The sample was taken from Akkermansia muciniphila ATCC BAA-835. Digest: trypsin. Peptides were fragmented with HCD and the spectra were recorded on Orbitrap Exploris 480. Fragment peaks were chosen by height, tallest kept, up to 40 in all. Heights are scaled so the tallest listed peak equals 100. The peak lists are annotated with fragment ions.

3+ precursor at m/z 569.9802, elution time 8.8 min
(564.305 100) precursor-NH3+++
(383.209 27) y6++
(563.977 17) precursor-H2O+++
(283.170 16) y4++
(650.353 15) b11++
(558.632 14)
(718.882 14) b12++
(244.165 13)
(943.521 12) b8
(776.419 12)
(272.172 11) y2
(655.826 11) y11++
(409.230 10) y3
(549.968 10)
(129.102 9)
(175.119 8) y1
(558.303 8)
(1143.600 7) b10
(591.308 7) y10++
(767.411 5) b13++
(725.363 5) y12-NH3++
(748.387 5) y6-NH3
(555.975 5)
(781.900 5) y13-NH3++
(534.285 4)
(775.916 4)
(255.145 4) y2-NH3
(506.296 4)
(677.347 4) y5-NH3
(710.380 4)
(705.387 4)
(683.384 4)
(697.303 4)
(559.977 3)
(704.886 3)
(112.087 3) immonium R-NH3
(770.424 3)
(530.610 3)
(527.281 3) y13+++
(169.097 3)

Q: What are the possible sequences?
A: KIRESLSEAERHPR (confident)